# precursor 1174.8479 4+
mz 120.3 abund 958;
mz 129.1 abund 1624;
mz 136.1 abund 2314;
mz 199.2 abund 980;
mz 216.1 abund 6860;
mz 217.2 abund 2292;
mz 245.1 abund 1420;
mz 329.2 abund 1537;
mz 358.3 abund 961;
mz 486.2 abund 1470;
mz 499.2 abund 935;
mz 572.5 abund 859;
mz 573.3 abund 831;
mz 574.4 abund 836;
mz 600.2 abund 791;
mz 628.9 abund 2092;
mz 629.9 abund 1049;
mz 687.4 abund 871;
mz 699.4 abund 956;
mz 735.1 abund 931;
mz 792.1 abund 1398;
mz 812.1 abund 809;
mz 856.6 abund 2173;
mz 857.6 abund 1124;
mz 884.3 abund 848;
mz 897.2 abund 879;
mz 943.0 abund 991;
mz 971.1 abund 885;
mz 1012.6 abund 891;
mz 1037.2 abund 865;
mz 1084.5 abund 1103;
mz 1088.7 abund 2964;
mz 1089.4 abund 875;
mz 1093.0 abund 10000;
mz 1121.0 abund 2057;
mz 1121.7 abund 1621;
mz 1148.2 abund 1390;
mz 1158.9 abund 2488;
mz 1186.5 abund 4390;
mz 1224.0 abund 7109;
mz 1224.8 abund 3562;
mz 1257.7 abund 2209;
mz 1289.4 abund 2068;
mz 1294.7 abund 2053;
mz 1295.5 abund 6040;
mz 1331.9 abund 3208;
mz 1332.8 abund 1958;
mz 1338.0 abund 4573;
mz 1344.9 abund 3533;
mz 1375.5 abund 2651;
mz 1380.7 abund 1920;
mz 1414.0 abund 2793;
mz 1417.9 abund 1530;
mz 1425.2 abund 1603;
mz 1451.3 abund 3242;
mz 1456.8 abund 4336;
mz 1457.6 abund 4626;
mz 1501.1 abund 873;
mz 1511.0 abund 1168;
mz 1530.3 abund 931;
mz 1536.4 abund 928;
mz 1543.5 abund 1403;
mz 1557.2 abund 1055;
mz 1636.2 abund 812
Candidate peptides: {"TNIPFLQNVLNNNQFLHGTVDTQFIDENPDLFNLRPVQNR with an M+1 precursor": "55%", "TNIPFLQNVLNNNQFLHGTVDTQFIDEN[Deamidated]PDLFNLRPVQNR": "5%", "other": "40%"}
Observed mass: 4695.362 Da (M+1 peak)
Assigned peaks, taking the likeliest candidate:
F immonium 120.3
b2 216.1
b3 329.2
y4-NH3 or y8++ 499.2
y9++ 572.5
y10++ 628.9
y12++ 735.1
y13++ 792.1
y14++ 856.6
y23+++ 897.2
y29+++ 1148.2
y19++ 1158.9
y31+++ 1224.0
y33+++ 1294.7
y23++ 1344.9
y37+++ 1456.8
y26++ 1543.5
b27++ 1557.2

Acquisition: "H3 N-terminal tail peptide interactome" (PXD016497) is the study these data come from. Sample: Xenopus laevis. Experimental condition: material: egg extract; extract: biotinylated H3.3 N-terminal tail peptide pull-down, streptavidin beads. Protease for the digest: trypsin. Tandem mass spectra were obtained on Orbitrap Fusion by means of HCD fragmentation. Fragment tolerance: 0.5 m/z.